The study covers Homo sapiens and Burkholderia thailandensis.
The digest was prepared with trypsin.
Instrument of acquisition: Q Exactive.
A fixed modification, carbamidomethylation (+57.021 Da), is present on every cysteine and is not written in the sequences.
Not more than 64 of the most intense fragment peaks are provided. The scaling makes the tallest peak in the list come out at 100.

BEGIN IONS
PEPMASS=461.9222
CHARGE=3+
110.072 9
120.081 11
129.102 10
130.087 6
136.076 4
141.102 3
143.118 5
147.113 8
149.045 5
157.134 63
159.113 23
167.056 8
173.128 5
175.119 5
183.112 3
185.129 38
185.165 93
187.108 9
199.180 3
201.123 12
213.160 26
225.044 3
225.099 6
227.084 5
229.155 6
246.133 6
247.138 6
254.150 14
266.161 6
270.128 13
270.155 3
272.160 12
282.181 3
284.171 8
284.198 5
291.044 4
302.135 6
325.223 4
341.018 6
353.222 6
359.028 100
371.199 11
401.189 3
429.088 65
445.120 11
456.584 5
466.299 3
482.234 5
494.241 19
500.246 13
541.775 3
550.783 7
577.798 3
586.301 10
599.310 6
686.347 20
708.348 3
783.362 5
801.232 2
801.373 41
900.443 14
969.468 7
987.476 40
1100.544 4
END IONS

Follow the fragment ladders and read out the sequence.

Precursor record: m/z 461.9222 | charge 3+ | neutral mass 1382.745 Da.

y series read C-terminus first; origin at water plus a proton (19.018):
y1 147.113: +128.095 = K
y2 284.171: +137.058 = H
y4 500.246: +216.075 = a gap that fits D + T, or E + S (order open)
y5 599.310: +99.064 = V
y6 686.347: +87.037 = S
y7 801.373: +115.026 = D
y8 900.443: +99.070 = V
y9 987.476: +87.033 = S
From the final y ion to the full peptide (MH+): 396.28 = residues not identified by this step

b series read N-terminus first; origin at a proton (1.007):
b2 213.160: +212.153 = a gap that fits L/I + V (order open)
b3 284.198: +71.038 = A

From b 284.198, y 987.476 and the neutral mass: 113.09 = L/I

From these steps alone: [gap 212.153]ALSVDSV[gap 216.075]HK. I and L are not distinguished.

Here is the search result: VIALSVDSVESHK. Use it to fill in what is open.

The gap of 212.153 is VI, calculated 212.152.
The gap of 216.075 is ES, calculated 216.075.
The peptide's calculated mass is 1382.741 Da.

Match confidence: 99%
Peak annotations: {"y1": 147.113, "y2": 284.171, "y4": 500.246, "y5": 599.310, "y6": 686.347, "y7": 801.373, "y7++": 401.189, "y8": 900.443, "y9": 987.476, "y9++": 494.241, "y10++": 550.783, "y11++": 586.301, "b2": 213.160, "b3": 284.198, "y1-H2O": 129.102, "y1-NH3": 130.087, "y2-H2O": 266.161, "y4-H2O": 482.234, "y7-H2O": 783.362, "y9-H2O": 969.468, "y10-H2O++": 541.775, "b5-H2O": 466.299, "a2": 185.165, "internal-IA-CO": 157.134, "internal-SV-CO": 159.113, "internal-LS-CO": 173.128, "internal-LS-H2O": 183.112, "internal-IA": 185.129, "internal-SV": 187.108, "internal-LS": 201.123, "internal-SH": 225.099, "internal-ALS-H2O": 254.150, "internal-ALS": 272.160, "internal-SVD": 302.135, "immonium H": 110.072}